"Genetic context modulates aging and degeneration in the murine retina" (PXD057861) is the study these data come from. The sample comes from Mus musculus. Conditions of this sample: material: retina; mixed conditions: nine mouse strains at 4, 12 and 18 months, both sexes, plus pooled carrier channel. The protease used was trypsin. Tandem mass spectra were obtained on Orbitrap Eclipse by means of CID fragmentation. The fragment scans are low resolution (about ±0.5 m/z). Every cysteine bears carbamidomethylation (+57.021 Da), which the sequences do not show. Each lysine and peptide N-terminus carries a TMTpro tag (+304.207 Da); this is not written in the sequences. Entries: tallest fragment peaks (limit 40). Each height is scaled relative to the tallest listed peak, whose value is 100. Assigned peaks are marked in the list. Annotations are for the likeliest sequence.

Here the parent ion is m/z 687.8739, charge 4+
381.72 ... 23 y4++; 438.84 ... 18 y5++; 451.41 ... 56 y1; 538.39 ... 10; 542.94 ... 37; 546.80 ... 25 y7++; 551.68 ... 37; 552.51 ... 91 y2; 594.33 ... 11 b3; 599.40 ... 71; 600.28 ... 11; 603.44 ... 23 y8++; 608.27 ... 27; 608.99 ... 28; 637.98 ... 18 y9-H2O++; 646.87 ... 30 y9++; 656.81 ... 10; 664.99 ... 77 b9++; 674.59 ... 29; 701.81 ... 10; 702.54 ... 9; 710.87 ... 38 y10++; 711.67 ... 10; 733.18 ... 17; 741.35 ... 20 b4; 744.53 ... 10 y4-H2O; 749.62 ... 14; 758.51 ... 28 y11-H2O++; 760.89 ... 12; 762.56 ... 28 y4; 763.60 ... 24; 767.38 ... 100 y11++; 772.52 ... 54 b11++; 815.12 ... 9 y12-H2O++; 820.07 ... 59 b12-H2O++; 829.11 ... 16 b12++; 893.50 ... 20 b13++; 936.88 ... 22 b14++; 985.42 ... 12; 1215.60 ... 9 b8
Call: TTSFCNSLIQSLESNPLTK (0.99)
Monoisotopic mass: 2747.4661 Da | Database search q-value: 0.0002 | Order not fixed by the main ion series: T1-S3, C5-L8, P16-L17